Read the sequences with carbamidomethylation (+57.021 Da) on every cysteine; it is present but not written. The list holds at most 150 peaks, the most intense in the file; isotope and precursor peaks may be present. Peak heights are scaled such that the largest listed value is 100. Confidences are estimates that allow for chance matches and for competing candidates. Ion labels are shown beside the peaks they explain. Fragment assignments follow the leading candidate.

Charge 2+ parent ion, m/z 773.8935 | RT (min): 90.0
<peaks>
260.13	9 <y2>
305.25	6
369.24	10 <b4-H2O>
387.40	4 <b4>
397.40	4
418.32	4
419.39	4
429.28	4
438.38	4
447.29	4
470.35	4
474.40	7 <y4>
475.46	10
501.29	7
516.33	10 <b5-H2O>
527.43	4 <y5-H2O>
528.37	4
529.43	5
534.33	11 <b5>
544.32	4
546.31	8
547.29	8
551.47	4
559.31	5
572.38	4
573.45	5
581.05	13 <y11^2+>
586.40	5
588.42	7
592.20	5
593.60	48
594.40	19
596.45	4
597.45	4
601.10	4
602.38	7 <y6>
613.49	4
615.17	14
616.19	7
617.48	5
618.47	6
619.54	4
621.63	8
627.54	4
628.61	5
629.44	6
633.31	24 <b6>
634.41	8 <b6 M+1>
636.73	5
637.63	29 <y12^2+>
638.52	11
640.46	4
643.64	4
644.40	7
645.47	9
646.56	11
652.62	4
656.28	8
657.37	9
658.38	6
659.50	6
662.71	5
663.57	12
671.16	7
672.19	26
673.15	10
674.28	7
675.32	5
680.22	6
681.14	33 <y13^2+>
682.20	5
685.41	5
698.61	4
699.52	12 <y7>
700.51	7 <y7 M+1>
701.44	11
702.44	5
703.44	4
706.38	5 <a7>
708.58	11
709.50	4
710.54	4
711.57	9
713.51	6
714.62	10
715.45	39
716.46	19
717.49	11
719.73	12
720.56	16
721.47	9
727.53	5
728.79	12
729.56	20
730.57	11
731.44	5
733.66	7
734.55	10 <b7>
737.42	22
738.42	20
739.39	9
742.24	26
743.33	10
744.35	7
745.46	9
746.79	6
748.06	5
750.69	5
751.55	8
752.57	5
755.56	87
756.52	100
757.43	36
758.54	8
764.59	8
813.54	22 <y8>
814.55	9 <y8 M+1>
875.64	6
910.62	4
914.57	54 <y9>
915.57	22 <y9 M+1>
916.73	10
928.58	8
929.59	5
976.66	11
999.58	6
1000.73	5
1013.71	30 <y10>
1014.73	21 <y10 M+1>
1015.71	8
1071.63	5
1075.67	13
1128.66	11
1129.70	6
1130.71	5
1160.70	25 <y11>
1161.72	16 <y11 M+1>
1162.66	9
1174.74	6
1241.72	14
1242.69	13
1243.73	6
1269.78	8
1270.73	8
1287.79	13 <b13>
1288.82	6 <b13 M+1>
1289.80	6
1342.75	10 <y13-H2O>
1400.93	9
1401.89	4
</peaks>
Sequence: DASLM[Oxidation]VTND[Dehydrated]GATILK, 0.75 or DASLM[Oxidation]VT[Dehydrated]NDGATILK, 0.10
Same sequence; the site is what is uncertain.
Source protein: T-complex protein 1 subunit beta (CCT2, P78371); Organism: Homo sapiens; Observed mass: 1545.772 Da

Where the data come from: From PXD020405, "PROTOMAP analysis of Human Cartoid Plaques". organism=Homo sapiens. The study compares the proteome of ruptured (ulcerated) regions of human carotid atherosclerotic plaques with stable plaque tissue from the same specimens, using the PROTOMAP approach. Sample details: material: carotid atherosclerotic plaque tissue; clinical group: carotid atherosclerosis; method: SDS-PAGE in-gel tryptic digest, label-free LC-MS/MS; fraction: gel band 10. The sample was digested using trypsin. Fragmentation was carried out by CID. Fragment tolerance: 0.5 m/z.